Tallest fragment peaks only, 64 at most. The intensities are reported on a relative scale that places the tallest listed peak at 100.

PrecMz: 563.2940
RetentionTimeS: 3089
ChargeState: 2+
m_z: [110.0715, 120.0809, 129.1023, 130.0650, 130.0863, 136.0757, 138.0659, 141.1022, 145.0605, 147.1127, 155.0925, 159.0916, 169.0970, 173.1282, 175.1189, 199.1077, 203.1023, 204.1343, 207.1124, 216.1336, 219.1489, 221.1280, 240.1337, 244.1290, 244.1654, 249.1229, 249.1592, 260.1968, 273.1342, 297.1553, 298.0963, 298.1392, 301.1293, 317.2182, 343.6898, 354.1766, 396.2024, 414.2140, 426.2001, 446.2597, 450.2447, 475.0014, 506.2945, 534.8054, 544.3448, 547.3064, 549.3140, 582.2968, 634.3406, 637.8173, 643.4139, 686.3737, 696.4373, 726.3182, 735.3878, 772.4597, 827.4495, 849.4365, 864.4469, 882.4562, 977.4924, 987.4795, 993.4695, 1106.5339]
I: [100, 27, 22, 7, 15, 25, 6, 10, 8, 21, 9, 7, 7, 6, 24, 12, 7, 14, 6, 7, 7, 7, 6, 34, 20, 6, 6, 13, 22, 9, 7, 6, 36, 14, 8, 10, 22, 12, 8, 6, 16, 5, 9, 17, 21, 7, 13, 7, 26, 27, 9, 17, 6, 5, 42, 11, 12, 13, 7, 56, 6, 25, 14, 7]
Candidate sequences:
#1 SGVFTSTELGK	99%
Molecular formula: C49H80N12O18 | Theoretical neutral mass: 1124.5714 Da | Mass error: +1.9 ppm | Explained intensity: 31% | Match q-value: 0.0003 | Protein: RNA helicase (A0A0F7SVN7) | Protein's organism: Phaffia rhodozyma
Fragment ions:
| m/z | ion |
|---|---|
| 882.4562 | y8 |
| 735.3878 | y7 |
| 244.1290 | b3 |
| 120.0809 | immonium F |
| 634.3406 | y6 |
| 129.1023 | y1-H2O |
| 147.1127 | y1 |
| 130.0863 | y1-NH3 |
| 204.1343 | y2 |
| 317.2182 | y3 |
| 145.0605 | b2 |
| 864.4469 | y8-H2O |
| 216.1336 | a3 |
| 547.3064 | y5 |
| 446.2597 | y4 |
Another precursor seems to contribute: HYIPAEQYHVFQR/3 at m/z 563.28, with y1 175.1189, b2 301.1293, b3 414.2140, y3 450.2447, y4 549.3140, y5 686.3737, y6 849.4365, y7 977.4924, y8 1106.5339

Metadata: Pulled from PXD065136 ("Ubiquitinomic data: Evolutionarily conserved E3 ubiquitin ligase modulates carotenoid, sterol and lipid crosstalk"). Derived from Phaffia rhodozyma. Protease for the digest: trypsin. Instrument = Q Exactive HF-X; fragmentation = HCD.